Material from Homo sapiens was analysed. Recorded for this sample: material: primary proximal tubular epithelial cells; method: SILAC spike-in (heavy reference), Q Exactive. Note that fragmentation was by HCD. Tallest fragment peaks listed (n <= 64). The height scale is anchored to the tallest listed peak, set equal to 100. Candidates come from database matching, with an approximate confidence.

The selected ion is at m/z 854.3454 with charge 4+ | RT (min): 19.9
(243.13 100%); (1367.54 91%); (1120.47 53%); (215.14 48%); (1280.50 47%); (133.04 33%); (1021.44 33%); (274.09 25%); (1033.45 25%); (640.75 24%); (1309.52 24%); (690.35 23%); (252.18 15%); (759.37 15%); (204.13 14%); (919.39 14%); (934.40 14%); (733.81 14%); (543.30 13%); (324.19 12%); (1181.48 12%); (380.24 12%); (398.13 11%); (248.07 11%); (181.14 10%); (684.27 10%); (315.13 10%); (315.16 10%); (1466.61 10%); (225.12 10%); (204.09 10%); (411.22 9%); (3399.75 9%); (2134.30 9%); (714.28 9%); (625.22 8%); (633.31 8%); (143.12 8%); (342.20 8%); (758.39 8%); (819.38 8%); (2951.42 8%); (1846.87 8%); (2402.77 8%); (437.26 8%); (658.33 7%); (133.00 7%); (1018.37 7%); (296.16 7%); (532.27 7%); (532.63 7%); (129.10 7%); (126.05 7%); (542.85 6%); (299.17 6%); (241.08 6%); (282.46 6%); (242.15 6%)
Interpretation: EGGGDSSASSPTEEEQEQGEIGAC(cam)SDEGTAQEGK via the M+1 peak (prob. 35%); alternatively EGGGDSSASSPTEEEQEQ(deam)GEIGAC(cam)SDEGTAQEGK (prob. 25%); alternatively EGGGDSSASSPTEEEQ(deam)EQGEIGAC(cam)SDEGTAQEGK (prob. 25%)
Organism: Homo sapiens
Fragment assignments, assuming the first: 129.10 y1-H2O, 133.04 immonium C(cam), 204.13 y2, 315.16 y3-H2O, 398.13 b5-H2O, 532.27 y5, 633.31 y6, 690.35 y7, 819.38 y8, 934.40 y9, 1021.44 y10, 1181.48 y11, 1309.52 y13